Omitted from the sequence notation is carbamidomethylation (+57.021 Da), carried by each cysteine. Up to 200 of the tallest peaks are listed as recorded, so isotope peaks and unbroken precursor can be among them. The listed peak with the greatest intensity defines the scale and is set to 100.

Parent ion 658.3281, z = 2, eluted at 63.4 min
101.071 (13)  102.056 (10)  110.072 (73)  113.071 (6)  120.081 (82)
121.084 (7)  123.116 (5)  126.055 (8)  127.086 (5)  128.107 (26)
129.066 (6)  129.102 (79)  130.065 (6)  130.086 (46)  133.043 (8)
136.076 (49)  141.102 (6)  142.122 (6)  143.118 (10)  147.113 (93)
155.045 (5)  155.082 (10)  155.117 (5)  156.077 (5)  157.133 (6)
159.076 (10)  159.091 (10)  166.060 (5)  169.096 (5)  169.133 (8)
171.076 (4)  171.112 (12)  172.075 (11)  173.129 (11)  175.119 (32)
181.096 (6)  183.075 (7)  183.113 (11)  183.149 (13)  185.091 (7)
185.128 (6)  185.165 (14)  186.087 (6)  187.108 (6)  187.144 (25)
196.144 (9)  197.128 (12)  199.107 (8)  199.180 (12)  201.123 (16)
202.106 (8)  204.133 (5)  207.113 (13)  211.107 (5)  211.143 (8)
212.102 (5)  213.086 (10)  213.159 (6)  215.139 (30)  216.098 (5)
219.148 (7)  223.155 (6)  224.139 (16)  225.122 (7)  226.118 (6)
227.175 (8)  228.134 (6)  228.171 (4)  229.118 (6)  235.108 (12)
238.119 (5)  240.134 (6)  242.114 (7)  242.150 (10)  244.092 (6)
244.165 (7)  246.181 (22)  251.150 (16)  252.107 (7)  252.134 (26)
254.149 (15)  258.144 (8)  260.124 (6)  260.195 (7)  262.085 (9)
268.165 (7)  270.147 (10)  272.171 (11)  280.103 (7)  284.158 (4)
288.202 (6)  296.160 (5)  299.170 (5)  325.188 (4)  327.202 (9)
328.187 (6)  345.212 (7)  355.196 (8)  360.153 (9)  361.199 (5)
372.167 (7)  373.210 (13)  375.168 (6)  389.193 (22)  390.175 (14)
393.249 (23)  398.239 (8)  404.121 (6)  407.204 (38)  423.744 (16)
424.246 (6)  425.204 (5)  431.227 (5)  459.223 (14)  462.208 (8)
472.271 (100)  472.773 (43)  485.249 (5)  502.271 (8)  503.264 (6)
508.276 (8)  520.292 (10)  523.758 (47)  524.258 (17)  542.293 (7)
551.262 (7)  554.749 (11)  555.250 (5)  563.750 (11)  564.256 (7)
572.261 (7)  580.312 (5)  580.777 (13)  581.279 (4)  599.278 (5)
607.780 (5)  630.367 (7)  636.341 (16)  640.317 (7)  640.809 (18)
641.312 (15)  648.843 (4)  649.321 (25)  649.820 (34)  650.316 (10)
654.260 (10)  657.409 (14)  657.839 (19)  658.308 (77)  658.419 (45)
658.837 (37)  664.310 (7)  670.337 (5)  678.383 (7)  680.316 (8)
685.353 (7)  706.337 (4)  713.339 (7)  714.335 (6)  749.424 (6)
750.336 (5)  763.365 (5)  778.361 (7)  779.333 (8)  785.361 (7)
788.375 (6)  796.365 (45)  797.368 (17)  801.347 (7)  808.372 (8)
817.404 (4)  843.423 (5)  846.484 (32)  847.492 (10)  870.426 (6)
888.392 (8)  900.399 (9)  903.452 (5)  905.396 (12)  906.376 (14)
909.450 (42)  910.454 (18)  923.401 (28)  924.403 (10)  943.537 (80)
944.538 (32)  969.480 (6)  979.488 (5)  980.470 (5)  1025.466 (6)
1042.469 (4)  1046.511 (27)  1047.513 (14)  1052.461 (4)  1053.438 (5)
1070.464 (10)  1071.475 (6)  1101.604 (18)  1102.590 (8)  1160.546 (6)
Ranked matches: {"[Acetyl]-LNHLCGADFVK": "moderate, 70%", "something else": "very low, 30%"}
Observed mass: 1314.642 Da
Interpreted peaks: internal GA-CO at 101.07 | imm. H at 110.07 | imm. F at 120.08 | imm. F 13C at 121.08 | a1 at 128.11 | internal GA at 129.07 | y1-H2O at 129.10 | y1-NH3 at 130.09 | imm. C(cam) at 133.04 | y1 at 147.11 | internal HL-CO at 223.16 | y2-H2O at 228.17 | a2 at 242.15 | internal GAD at 244.09 | y2 at 246.18 | internal HL at 251.15 | internal NH at 252.11 | b2-H2O at 252.13 | b2 at 270.15 | b3-H2O at 389.19 | b3-NH3 at 390.18 | y3 at 393.25 | internal CGAD at 404.12 | b3 at 407.20 | b8^2+ at 462.21 | b4-H2O at 502.27 | b4-NH3 at 503.26 | y4 at 508.28 | b4 at 520.29 | y9^2+ at 523.76 | y9^2+ 13C at 524.26 | y10-NH3^2+ at 572.26 | y10^2+ at 580.78 | y10^2+ 13C at 581.28 | y6 at 636.34 | prec-H2O^2+ at 649.32 | prec-NH3^2+ at 649.82 | prec-NH3^2+ 13C at 650.32 | b5 at 680.32 | y7-H2O at 778.36 | y7-NH3 at 779.33 | y7 at 796.37 | y7 13C at 797.37 | b7 at 808.37 | b8-H2O at 905.40 | b8-NH3 at 906.38 | y8 at 909.45 | y8 13C at 910.45 | b8 at 923.40 | b8 13C at 924.40 | y9 at 1046.51 | y9 13C at 1047.51 | b9-H2O at 1052.46 | b9-NH3 at 1053.44 | b9 at 1070.46 | b9 13C at 1071.48 | y10 at 1160.55

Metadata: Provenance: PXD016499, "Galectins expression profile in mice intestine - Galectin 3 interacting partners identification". Organism(s): Mus musculus. Recorded for this sample: strain: C57BL/6; material: jejunum enterocytes. The proteins had been digested by trypsin. Peptide fragmentation: HCD.